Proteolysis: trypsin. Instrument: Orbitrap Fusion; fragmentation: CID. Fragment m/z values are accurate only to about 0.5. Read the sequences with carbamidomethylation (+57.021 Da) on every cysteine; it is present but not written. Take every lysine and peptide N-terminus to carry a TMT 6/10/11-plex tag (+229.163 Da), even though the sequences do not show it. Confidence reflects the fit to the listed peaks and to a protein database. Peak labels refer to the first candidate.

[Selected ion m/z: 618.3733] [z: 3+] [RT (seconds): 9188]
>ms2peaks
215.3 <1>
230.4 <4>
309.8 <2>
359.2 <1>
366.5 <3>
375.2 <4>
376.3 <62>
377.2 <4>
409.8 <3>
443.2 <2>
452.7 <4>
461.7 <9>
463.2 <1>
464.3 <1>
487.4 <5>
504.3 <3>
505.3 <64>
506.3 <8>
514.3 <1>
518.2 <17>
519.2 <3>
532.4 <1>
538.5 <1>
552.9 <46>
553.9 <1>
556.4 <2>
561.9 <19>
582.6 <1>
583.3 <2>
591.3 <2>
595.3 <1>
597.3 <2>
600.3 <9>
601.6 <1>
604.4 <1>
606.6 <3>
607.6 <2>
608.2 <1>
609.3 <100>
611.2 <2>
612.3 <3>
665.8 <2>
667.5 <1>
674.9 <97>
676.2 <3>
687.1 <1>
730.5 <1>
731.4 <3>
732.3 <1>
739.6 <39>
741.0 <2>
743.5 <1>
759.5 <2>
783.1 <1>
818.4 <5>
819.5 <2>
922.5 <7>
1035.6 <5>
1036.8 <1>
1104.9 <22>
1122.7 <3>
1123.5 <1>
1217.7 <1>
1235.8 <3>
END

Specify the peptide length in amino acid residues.
Residues: 12.

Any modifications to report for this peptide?
No, nothing to report.

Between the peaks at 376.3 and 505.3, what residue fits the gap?
The interval measures 129.0 and matches glutamate (E), residue mass 129.0.

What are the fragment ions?
376.3 [y1], 505.3 [y2], 309.8 [y3(2+)], 366.5 [y4(2+)], 818.4 [y5], 409.8 [y5(2+)], 922.5 [b6], 461.7 [b6(2+)], 1035.6 [b7], 518.2 [b7(2+)], 1122.7 [b8], 561.9 [b8(2+)], 1235.8 [b9], 674.9 [b10(2+)], 739.6 [b11(2+)], 487.4 [y2-18], 600.3 [y3-18], 452.7 [b6-18(2+)], 552.9 [b8-18(2+)], 609.3 [b9-18(2+)], 377.2 [y1 isotope], 506.3 [y2 isotope], 819.5 [y5 isotope], 1036.8 [b7 isotope]

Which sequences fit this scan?
TIVDTYLSIIEK (high, 99%)

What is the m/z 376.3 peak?
m/z 376.3 is labelled y1, which refers to the last residue (K), charge 1+.